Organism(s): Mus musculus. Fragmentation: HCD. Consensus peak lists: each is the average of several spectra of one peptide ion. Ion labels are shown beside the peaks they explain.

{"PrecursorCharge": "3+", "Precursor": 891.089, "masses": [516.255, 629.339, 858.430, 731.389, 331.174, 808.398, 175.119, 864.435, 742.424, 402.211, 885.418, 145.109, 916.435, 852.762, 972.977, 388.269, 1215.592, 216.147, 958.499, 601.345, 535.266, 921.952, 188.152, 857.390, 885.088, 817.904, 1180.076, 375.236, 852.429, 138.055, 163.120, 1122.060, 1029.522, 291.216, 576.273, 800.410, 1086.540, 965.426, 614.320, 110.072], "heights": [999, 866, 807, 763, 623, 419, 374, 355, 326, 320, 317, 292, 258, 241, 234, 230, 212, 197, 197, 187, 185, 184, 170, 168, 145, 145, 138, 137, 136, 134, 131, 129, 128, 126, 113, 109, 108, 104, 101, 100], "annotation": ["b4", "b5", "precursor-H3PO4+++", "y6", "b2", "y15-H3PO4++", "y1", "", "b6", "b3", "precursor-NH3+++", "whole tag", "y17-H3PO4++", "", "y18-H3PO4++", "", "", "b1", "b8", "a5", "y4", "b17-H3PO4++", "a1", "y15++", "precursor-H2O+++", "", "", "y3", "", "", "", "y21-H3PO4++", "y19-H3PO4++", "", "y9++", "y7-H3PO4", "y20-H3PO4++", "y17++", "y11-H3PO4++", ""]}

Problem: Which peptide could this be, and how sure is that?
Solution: (itraq4)-ADANLLTDTGTESSPRS(ph)PVC(cam)SLR, secure